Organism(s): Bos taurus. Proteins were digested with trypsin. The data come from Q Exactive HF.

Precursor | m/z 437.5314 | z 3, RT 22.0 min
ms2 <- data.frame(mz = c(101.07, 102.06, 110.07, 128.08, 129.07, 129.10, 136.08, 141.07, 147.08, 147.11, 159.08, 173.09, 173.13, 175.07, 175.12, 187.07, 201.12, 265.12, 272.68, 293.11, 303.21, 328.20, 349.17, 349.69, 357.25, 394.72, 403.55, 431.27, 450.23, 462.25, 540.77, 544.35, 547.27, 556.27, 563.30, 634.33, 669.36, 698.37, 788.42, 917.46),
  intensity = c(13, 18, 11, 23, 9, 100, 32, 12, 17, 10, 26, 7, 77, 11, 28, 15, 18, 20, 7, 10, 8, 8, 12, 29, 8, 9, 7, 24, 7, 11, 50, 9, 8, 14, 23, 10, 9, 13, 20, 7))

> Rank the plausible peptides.
GEGM(ox)SQAATIC(pam)R
Match confidence: 99%
Could also be: none

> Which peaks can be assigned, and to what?
175.12 is y1, 349.17 is y2, 462.25 is y3, 563.30 is y4, 634.33 is y5, 187.07 is b2, 159.08 is a2, 101.07 is imm(Q), 102.06 is imm(E)
Apparently also in the isolation window: TKYEDEIQKR (3+), giving 303.21 is y2, 431.27 is y3, 544.35 is y4, 788.42 is y6, 917.46 is y7